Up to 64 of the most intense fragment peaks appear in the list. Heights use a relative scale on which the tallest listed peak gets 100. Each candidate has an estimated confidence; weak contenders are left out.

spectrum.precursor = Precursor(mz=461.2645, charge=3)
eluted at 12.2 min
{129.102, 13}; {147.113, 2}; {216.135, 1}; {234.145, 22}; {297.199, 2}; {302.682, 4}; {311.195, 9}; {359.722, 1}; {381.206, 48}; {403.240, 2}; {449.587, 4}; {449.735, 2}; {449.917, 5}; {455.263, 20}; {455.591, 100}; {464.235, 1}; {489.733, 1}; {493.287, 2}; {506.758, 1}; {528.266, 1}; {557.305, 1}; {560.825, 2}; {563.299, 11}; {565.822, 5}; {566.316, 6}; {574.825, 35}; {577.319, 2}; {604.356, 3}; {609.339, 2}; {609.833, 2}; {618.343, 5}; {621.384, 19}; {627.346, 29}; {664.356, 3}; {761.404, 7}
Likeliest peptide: KKLNHPSLTESK
Estimated probability: 0.99
Formula: C60H104N18O19
Calculated mass: 1380.7725 Da
Error: -0.6 ppm
Matched intensity: 96%
Backbone bonds with an ion: 10 of 11
Neutral mass: 1380.772 Da
Order taken from the database: T9-E10
Fragment assignments: {"129.102": "b2++", "147.113": "y1", "216.135": "y2-H2O", "234.145": "y2", "302.682": "b5-NH3++", "311.195": "b5++", "359.722": "b6++", "381.206": "y7++", "403.240": "b7++", "449.735": "y8++", "455.263": "prec-H2O+++", "455.591": "prec-NH3+++", "464.235": "y4", "493.287": "int(KLNH)", "506.758": "y9++", "528.266": "int(PSLTE)", "563.299": "y10++", "565.822": "b10-H2O++", "566.316": "b10-NH3++", "574.825": "b10++", "577.319": "y5", "604.356": "b5-NH3", "609.339": "b11-H2O++", "609.833": "b11-NH3++", "618.343": "b11++", "621.384": "b5", "627.346": "y11++", "664.356": "y6", "761.404": "y7"}

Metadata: The method of fragmentation was HCD. No biological sample was used; the peptides were synthesised.